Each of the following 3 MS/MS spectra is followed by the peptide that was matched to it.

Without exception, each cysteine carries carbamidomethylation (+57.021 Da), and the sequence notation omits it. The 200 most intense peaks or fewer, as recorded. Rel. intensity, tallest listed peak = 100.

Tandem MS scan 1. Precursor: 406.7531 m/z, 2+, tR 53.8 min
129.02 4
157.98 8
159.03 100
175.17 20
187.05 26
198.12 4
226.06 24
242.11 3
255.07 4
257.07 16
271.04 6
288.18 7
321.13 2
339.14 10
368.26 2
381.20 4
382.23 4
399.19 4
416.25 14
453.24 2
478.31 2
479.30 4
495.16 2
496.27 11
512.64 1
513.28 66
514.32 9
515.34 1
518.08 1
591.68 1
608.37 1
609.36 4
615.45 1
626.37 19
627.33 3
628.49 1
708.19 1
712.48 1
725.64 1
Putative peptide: SVLPQLR
Est. probability: 95%
Intensity explained: 79%
Bond coverage: 5 of 6
Protein match: Copine-3 (cpne1, A0A8M2BH47)
Measured neutral mass: 811.492 Da
Assigned peaks:
y(1)-NH3: 157.98
a(2): 159.03
y(1): 175.17
b(2): 187.05
y(4)²⁺: 257.07
y(2): 288.18
y(3)-NH3: 399.19
y(3): 416.25
y(4)-NH3: 496.27
y(4): 513.28
y(4) 13C: 514.32
y(5)-NH3: 609.36
y(5): 626.37
y(5) 13C: 627.33

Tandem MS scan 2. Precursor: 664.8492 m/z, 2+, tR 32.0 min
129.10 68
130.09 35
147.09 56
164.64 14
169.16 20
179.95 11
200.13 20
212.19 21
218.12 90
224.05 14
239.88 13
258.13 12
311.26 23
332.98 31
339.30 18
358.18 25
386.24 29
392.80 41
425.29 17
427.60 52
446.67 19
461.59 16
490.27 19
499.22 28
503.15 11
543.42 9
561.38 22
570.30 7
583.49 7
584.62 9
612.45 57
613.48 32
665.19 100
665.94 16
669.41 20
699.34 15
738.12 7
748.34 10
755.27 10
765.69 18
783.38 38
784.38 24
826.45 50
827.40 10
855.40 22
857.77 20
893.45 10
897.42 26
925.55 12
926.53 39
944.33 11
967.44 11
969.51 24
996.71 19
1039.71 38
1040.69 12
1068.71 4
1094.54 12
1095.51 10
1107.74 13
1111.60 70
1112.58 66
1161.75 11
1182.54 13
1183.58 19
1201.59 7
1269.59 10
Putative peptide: RAEAALGNAAADAK
Est. probability: 98%
Intensity explained: 34%
Bond coverage: 8 of 13
Protein match: Laminin subunit gamma-1 (lamc1, Q1LVF0)
Measured neutral mass: 1327.684 Da
Assigned peaks:
a(1): 129.10
y(1): 147.09
a(2) or y(2)-H2O: 200.13
y(2): 218.12
y(3): 332.98
b(5): 499.22
b(6): 612.45
b(7): 669.41
y(8)-H2O: 699.34
b(8): 783.38
b(8) 13C: 784.38
b(10): 925.55
b(12)-NH3: 1094.54
b(12)-NH3 13C: 1095.51
b(12): 1111.60
b(13): 1182.54

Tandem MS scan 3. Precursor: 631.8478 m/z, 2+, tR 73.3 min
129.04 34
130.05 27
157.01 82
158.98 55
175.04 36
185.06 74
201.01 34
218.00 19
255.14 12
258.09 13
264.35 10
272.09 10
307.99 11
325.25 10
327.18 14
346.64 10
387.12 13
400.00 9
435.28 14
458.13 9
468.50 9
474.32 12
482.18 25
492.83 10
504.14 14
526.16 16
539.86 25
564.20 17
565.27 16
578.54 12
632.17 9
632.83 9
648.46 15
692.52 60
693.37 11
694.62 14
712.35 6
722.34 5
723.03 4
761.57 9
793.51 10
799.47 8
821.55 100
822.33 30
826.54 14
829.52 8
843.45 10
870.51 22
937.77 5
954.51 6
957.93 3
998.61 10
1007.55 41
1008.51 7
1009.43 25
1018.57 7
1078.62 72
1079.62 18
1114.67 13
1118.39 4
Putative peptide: ALAWEKEFIR
Est. probability: 98%
Intensity explained: 52%
Bond coverage: 7 of 9
Protein match: NPC intracellular cholesterol transporter 1 isoform X1 (npc1, A0A2R8Q2J0)
Measured neutral mass: 1261.681 Da
Assigned peaks:
a(2): 157.01
imm(W): 158.98
y(1): 175.04
b(2): 185.06
y(5)²⁺: 346.64
y(3): 435.28
y(8)²⁺: 539.86
y(4): 564.20
y(5): 692.52
y(5) 13C: 693.37
y(6): 821.55
y(7): 1007.55
y(7) 13C: 1008.51
y(8): 1078.62
y(8) 13C: 1079.62

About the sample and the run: The origin of the sample is Danio rerio. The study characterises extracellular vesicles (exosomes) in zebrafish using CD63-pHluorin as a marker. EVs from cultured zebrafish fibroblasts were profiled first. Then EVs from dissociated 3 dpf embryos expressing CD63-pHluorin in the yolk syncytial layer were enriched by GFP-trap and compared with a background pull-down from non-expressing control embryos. The protease here was trypsin. Note that the data were acquired on LTQ Orbitrap with HCD fragmentation. Low-resolution MS/MS; allow 0.5 m/z on fragment masses.